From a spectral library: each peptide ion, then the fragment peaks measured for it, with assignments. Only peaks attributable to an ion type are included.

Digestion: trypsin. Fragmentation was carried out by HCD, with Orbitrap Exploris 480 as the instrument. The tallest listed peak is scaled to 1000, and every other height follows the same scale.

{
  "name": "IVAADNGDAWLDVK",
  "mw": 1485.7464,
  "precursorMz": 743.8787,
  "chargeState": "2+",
  "mz": [115.086, 129.101, 130.085, 143.080, 143.116, 147.111, 159.091, 171.111, 185.163, 187.070, 201.122, 213.158, 229.117, 230.075, 242.148, 246.179, 258.108, 284.196, 355.232, 361.209, 474.293, 660.366, 731.412, 735.373, 846.427, 903.447, 1017.496, 1115.493, 1132.521, 1203.557, 1274.583],
  "intensity": [95, 496, 137, 101, 131, 291, 136, 141, 1000, 62, 116, 612, 76, 98, 96, 203, 62, 248, 64, 89, 106, 105, 127, 138, 72, 153, 125, 59, 170, 157, 341],
  "annotation": ["internal-AA-CO", "y1-H2O+", "y1-NH3+", "internal-AA", "internal-VA-CO", "y1+", "imm. W", "internal-VA", "a2+", "internal-AD", "internal-LD-CO", "b2+", "internal-LD", "internal-DN", "internal-VAA", "y2+", "internal-AAD", "b3+", "b4+", "y3+", "y4+", "y5+", "y6+", "parent-NH3++", "y7+", "y8+", "y9+", "y10-NH3+", "y10+", "y11+", "y12+"]
}
Confidence: 90%
Runners-up: IIGADNGDAWLDVK [10%]

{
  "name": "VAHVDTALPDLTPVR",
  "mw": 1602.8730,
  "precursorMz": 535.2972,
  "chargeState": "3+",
  "mz": [110.071, 143.117, 171.112, 175.118, 308.170, 354.211, 371.237, 399.227, 472.285, 585.369, 605.301, 623.315, 676.338, 694.347, 700.396, 797.446, 807.439],
  "intensity": [450, 1000, 487, 586, 311, 105, 345, 346, 270, 465, 123, 192, 248, 418, 475, 687, 149],
  "annotation": ["imm. H", "a2+", "b2+", "y1+", "b3+", "y3-NH3+", "y3+", "y7++", "y4+", "y5+", "b6-H2O+", "b6+", "b7-H2O+", "b7+", "y6+", "y7+", "b8+"]
}
Confidence: 99%

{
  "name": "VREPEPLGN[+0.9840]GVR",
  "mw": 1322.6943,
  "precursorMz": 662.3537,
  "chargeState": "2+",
  "mz": [112.087, 158.093, 175.119, 239.150, 256.177, 331.208, 368.192, 385.222, 446.238, 611.313, 653.352, 653.856, 713.393, 821.445, 878.469, 939.490, 993.496, 1050.525, 1068.546],
  "intensity": [118, 187, 900, 220, 199, 1000, 118, 230, 120, 248, 177, 194, 285, 111, 121, 351, 717, 219, 154],
  "annotation": ["imm. R-NH3", "y1-NH3+", "y1+", "b2-NH3+", "b2+", "y3+", "b3-NH3+", "b3+", "y4+", "b5+", "parent-H2O++", "parent-H2O++ 13C", "y7+", "b7+", "b8+", "y9+", "b9+", "b10+", "y10+"]
}
Confidence: 99%

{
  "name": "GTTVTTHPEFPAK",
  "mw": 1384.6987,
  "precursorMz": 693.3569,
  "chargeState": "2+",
  "mz": [110.071, 120.081, 129.102, 130.086, 131.081, 141.102, 147.113, 159.076, 169.097, 201.123, 218.150, 239.113, 242.113, 260.125, 315.202, 340.161, 341.181, 374.172, 413.215, 462.271, 514.261, 543.275, 563.797, 614.320, 670.355, 680.333, 688.364, 698.349, 807.414, 825.425, 924.435, 926.471, 1027.516, 1071.506, 1126.577],
  "intensity": [320, 85, 491, 294, 117, 155, 569, 130, 253, 193, 168, 103, 838, 136, 682, 90, 143, 111, 96, 297, 103, 90, 85, 93, 119, 136, 1000, 179, 130, 234, 104, 280, 664, 270, 221],
  "annotation": ["imm. H", "imm. F", "y1-H2O+", "y1-NH3+", "a2+", "internal-PA-CO", "y1+", "b2+", "internal-PA", "y2-NH3+", "y2+", "internal-TH", "b3-H2O+", "b3+", "y3+", "internal-TTH", "b4-H2O+", "internal-PEF", "y7++", "y4+", "y9++", "b6-H2O+", "y10++", "y11++", "y6-H2O+", "b7-H2O+", "y6+", "b7+", "y7-H2O+", "y7+", "b9+", "y8+", "y9+", "b10+", "y10+"]
}
Confidence: 99%